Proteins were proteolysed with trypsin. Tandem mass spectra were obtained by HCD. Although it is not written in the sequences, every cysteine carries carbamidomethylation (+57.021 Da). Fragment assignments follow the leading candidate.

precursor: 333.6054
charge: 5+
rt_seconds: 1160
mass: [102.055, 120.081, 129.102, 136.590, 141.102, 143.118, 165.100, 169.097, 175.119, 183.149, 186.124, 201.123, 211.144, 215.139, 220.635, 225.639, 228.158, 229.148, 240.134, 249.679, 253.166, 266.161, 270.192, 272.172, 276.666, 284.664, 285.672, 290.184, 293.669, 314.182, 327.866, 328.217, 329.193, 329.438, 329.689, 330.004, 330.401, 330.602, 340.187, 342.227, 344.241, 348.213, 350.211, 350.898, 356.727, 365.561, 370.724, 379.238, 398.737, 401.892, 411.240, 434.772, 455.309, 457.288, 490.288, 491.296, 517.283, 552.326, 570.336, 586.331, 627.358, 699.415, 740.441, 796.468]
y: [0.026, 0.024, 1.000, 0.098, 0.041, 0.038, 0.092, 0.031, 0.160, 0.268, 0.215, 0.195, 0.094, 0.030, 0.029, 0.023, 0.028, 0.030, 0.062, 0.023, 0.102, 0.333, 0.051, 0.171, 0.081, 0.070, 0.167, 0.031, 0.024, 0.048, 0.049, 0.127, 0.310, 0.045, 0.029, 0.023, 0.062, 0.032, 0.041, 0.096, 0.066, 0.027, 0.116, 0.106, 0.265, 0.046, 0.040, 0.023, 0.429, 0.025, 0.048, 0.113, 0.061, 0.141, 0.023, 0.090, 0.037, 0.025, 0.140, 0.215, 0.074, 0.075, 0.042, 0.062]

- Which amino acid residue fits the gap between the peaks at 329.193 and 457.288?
  The residue matching the gap of 128.095 is lysine (K), residue mass 128.095.

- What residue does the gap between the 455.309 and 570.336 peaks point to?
  The residue mass of aspartate (D) is 115.027, which matches the gap of 115.027.

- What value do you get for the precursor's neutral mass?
  The neutral mass is 1662.991 Da, from (m/z − 1.00728) × 5.

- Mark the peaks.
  {"y1": 175.12, "y2": 272.17, "y2++": 136.59, "y3": 329.19, "y3++": 165.10, "y4": 457.29, "y4++": 229.15, "y5": 586.33, "y5++": 293.67, "y6": 699.42, "y6++": 350.21, "y7": 796.47, "y7++": 398.74, "y7+++": 266.16, "y9++": 491.30, "y9+++": 327.87, "y10+++": 365.56, "b2": 270.19, "b4": 455.31, "b4++": 228.16, "b5": 570.34, "b5++": 285.67, "b7": 740.44, "b7++": 370.72, "b8++": 434.77, "b8+++": 290.18, "y4-NH3++": 220.64, "y5-H2O++": 284.66, "b2-NH3": 253.17, "b5-H2O": 552.33, "b5-H2O++": 276.67, "precursor-H2O^5": 330.00, "internal PI-CO": 183.15, "internal GK": 186.12, "internal PI": 211.14, "internal PIE": 340.19, "internal RGK": 342.23, "immonium E": 102.06}

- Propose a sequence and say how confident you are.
  LRGKDIGKPIEKGPR, 99%

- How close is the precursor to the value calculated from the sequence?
  The error is +0.8 ppm, given a calculated m/z of 333.6051.

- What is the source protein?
  Endothelial differentiation-related factor 1 (EDF1, O60869), residues 132 to 146.

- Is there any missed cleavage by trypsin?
  The chain stayed uncut after R2, K4 and K12, which makes 3.